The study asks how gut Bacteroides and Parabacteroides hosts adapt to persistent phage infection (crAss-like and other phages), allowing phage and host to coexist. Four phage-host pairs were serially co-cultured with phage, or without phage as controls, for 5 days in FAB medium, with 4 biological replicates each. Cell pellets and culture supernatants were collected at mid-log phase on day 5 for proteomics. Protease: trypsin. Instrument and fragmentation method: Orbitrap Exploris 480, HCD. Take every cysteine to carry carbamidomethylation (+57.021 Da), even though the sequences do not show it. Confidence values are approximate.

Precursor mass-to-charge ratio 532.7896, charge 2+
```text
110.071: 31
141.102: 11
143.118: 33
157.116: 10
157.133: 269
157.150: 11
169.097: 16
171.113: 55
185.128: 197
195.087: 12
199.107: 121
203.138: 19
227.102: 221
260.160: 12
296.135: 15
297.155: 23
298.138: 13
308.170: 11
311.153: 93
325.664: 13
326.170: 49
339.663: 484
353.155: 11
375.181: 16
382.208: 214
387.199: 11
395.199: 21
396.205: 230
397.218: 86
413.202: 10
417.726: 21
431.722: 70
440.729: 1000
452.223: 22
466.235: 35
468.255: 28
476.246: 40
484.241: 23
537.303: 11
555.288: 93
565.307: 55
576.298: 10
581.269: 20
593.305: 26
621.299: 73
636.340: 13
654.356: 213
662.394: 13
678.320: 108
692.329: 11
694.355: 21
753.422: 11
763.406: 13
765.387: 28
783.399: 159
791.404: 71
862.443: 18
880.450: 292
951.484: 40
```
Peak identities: 203.138 y2 +IA, 260.160 y3 +G, 397.218 y4 +H, 468.255 y5 +A, 555.288 y6 +S, 654.356 y7 +V, 783.399 y8 +E, 880.450 y9 +P, 440.729 y9^2, 951.484 y10 +A, 476.246 y10^2, 185.128 b2 +IA, 862.443 b9, 431.722 b9^2, 636.340 y7-H2O, 765.387 y8-H2O, 157.133 a2, 141.102 int(AP-CO), 143.118 int(GI-CO), 169.097 int(AP), 171.113 int(GI), 195.087 int(HG), 199.107 int(PE-CO), 227.102 int(PE), 296.135 int(SAH), 298.138 int(APE), 308.170 int(HGI), 326.170 int(PEV), 353.155 int(SAHG), 395.199 int(VSAH), 413.202 int(PEVS), 484.241 int(PEVSA), 621.299 int(PEVSAH), 110.071 immonium H
Matches:
1. IAPEVSAHGIA	firm, 99%
PTMs: none; Chemical formula: C47H77N13O15; Calculated monoisotopic mass: 1063.5662 Da; Explained intensity: 68%; Measured neutral mass: 1063.565 Da